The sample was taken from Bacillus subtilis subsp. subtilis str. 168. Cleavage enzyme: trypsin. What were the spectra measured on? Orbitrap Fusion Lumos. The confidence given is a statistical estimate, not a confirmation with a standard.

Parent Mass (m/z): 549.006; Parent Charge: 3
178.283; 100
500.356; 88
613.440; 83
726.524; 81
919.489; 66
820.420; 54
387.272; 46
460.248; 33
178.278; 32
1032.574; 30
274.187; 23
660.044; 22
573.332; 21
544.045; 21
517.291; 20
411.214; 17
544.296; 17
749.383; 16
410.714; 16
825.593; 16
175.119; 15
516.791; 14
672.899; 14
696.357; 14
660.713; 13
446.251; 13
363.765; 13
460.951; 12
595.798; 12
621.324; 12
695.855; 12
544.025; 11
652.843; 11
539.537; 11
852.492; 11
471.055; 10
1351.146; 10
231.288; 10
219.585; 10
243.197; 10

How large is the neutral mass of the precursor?
By the relation M = (m/z − 1.00728) × 3, M is 1643.996 Da.

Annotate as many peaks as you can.
- y4, 500.356
- y5, 613.440
- y6, 726.524
- b8, 919.489
- b7, 820.420
- y3, 387.272
- b8(2+), 460.248
- b9, 1032.574
- y2, 274.187
- b10(2+), 573.332
- b6, 749.383
- b7(2+), 410.714
- y7, 825.593
- y1, 175.119
- b9(2+), 516.791
- y6(2+), 363.765
- b5, 621.324

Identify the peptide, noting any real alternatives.
KYSIEQAVILLIVR 99%

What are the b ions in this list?
b5, b6, b7, b8, b9 and b10.

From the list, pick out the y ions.
y1, y2, y3, y4, y5, y6 and y7.